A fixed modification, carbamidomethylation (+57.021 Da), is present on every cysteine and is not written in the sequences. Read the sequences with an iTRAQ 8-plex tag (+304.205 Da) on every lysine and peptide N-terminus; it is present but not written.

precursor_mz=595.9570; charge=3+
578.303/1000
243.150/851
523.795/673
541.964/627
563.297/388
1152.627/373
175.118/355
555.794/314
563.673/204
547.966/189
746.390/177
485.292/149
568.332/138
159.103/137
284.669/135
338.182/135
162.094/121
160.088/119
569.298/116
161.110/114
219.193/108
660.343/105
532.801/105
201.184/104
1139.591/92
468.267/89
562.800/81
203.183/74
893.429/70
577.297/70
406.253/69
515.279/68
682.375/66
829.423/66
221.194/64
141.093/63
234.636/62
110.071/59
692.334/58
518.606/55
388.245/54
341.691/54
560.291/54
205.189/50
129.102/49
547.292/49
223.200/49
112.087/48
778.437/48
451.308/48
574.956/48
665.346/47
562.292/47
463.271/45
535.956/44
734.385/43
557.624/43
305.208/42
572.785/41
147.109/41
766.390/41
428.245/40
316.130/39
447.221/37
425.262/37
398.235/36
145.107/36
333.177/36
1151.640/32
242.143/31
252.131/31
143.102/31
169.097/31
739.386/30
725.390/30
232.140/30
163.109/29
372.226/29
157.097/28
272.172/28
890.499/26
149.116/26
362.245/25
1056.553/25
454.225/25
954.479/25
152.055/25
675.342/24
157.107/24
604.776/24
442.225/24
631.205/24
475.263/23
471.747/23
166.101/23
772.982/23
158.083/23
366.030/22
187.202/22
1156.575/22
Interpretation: TGDPAM(ox)LNT(ph)PGRR - 99%
Chemical formula: C63[13C]7H121N23[15N]O26PS
Calculated mass: 1784.8547 Da
Precursor mass error: -3.1 ppm
Matched intensity: 44%
Source protein: Uncharacterized protein (PHATRDRAFT_49069, B7G9D9)
Species: Phaeodactylum tricornutum
Precursor neutral mass: 1784.849 Da
Annotated peaks: 175.118: y1 | 388.245: y3 | 485.292: y4 | 243.150: y4^2 | 447.221: y7^2 | 604.776: y10^2 | 406.253: b1 | 463.271: b2 | 578.303: b3 | 746.390: b5 | 893.429: b6 | 157.107: y1-H2O | 468.267: y4-NH3 | 234.636: y4-NH3^2 | 568.332: y5-H3PO4 | 284.669: y5-H3PO4^2 | 682.375: y6-H3PO4 | 341.691: y6-H3PO4^2 | 398.235: y7-H3PO4^2 | 471.747: y8-H3PO4^2 | 555.794: y10-H3PO4^2 | 572.785: y10-CH4SO^2 | 560.291: b3-H2O | 1056.553: b8-CH4SO | 563.297: prec-H3PO4^3 | 169.097: int(PA) | 316.130: int(PAM(ox)) | 112.087: immonium R-NH3

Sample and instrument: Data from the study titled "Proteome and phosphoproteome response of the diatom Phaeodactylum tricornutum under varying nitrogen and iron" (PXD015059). Sampled organism(s): Phaeodactylum tricornutum. Recorded for this sample: material: cells. The enzyme used for digestion was trypsin. Data acquired on LTQ Orbitrap Velos.